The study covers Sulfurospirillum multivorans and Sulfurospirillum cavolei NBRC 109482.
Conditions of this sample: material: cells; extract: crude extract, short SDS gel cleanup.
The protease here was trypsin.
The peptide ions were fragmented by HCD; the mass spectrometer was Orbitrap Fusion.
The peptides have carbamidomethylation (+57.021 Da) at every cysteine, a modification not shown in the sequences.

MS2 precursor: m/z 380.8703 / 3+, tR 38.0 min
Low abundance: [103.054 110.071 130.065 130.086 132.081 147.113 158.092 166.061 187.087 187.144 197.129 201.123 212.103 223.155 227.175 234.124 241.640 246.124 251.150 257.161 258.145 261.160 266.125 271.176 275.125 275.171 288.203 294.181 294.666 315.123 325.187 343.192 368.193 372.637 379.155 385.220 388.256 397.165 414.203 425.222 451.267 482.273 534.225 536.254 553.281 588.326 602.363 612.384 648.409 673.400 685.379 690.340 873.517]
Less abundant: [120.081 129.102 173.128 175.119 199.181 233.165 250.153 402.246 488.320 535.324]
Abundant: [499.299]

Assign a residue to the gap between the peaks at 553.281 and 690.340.
Spacing 137.059 -> histidine (H), residue mass 137.059.

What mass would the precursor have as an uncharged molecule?
1139.589 Da, found by subtracting 1.00728 from the m/z and multiplying the difference by 3.

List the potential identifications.
SLLHHQMFK - 99%

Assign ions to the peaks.
110.071 Imm-H, 120.081 Imm-F, 129.102 y1-H2O, 130.086 y1-NH3, 147.113 y1, 173.128 a2, 201.123 b2, 294.181 y2, 294.666 b5++, 397.165 int(HQM), 414.203 y6++, 425.222 y3, 451.267 b4, 534.225 int(HHQM), 536.254 y4-NH3, 553.281 y4, 588.326 b5, 690.340 y5

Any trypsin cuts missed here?
Missed cleavages: none.

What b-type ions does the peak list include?
b2, b4 and b5.